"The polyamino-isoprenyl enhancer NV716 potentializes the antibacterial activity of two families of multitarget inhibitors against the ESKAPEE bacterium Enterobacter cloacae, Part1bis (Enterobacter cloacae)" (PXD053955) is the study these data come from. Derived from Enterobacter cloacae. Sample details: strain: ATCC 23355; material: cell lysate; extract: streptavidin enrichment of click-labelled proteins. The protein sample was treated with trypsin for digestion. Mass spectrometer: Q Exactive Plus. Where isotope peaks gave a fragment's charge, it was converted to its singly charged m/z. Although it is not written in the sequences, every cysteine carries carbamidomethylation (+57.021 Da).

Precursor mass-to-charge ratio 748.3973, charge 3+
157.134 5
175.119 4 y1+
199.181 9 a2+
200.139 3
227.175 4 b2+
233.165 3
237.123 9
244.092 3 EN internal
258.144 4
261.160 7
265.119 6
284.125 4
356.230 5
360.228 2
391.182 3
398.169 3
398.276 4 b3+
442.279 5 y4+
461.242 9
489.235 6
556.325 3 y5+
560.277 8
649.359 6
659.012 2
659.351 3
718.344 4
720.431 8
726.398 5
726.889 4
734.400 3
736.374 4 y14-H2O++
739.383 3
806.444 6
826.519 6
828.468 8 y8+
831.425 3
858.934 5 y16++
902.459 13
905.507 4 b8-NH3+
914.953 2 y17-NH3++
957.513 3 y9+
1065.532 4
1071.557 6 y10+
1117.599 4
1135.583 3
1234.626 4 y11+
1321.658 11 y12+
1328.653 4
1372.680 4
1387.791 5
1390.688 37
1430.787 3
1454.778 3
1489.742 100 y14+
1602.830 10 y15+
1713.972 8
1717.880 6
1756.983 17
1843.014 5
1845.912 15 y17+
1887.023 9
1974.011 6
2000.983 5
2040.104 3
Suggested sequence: LLK(+43.01)ENLPASYNEGSKNPVAR
Estimated probability: 0.90
Other contenders: nothing close
Modified residues: carbamylation on K3
Molecular formula: C97H159N29O32
Residues the ladder does not order: P7-A8, G13-K15, P17-A19